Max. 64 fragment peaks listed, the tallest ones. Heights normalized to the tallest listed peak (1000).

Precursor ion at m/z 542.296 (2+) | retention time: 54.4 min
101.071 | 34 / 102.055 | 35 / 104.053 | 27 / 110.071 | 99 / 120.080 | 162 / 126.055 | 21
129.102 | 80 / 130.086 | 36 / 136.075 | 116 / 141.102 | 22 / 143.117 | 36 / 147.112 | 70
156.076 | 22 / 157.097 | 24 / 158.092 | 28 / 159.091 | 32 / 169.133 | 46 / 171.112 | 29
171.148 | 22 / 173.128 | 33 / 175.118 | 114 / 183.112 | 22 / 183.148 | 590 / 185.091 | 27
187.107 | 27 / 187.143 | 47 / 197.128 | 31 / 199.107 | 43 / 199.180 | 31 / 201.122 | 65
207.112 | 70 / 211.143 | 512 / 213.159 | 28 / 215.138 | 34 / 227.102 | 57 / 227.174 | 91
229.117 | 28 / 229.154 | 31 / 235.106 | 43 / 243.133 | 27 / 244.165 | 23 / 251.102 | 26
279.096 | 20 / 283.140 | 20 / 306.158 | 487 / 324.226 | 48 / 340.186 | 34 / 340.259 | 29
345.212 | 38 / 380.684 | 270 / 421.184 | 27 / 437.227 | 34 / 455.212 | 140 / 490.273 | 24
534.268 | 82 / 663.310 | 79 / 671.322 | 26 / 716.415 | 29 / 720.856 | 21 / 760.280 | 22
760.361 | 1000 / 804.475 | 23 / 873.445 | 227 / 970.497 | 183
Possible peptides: {"IPLPELDMR": "99%"}
Molecular formula: C48H82N12O14S
Calculated monoisotopic mass: 1082.5794 Da
Matched intensity: 72%
Bonds covered: 8 of 8
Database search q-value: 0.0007
Peak assignments:
102.055 → Imm-E
104.053 → Imm-M
158.092 → y_1-NH3
175.118 → y_1
183.148 → a_2
199.107 → int. PE-CO
201.122 → int. LD-CO
211.143 → b_2
215.138 → int. EL-CO
227.102 → int. PE
229.117 → int. LD
243.133 → int. EL
306.158 → y_2
324.226 → b_3
340.186 → int. LPE
380.684 → y_6^2
421.184 → y_3
437.227 → y_7^2
455.212 → int. PELD
534.268 → y_4
663.310 → y_5
760.361 → y_6
873.445 → y_7
970.497 → y_8

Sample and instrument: The material is from Actinia fragacea. Sample details: extract: SDT buffer protein extract, trypsin digest. Enzyme: trypsin. Note that the data were acquired on Q Exactive HF with HCD fragmentation.